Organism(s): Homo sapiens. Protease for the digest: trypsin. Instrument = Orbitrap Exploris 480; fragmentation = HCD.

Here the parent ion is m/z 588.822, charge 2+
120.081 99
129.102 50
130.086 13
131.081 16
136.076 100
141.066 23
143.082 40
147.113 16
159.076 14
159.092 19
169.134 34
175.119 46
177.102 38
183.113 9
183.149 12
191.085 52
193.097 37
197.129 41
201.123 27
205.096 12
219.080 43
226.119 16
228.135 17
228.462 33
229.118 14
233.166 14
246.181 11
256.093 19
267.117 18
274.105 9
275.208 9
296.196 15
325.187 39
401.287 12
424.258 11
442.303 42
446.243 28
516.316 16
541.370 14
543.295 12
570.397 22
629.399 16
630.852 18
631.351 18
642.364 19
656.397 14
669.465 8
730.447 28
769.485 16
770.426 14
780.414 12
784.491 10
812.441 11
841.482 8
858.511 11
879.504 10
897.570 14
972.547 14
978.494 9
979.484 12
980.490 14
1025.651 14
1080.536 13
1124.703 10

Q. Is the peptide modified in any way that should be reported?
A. Modifications to report: none.

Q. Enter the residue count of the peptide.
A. Number of residues: 10.

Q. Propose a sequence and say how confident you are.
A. GFNQTLDLIR
Conf.: 0.99

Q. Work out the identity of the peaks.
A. {"y1 +R": 175.119, "y3 +LI": 401.287, "y4 +D": 516.316, "y5 +L": 629.399, "y6 +T": 730.447, "y7 +Q": 858.511, "y8 +N": 972.547, "b2 +GF": 205.096, "y7-NH3": 841.482, "a2": 177.102, "F immonium": 120.081}
Probable second peptide in the scan: KSMVPVQVQLDVPVVK (3+, m/z 589.35): y1 147.113, y2 246.181, y4 442.303, b4 446.243, y5 541.370, b5 543.295, b6 642.364, y6 656.397, y7 769.485, b7 770.426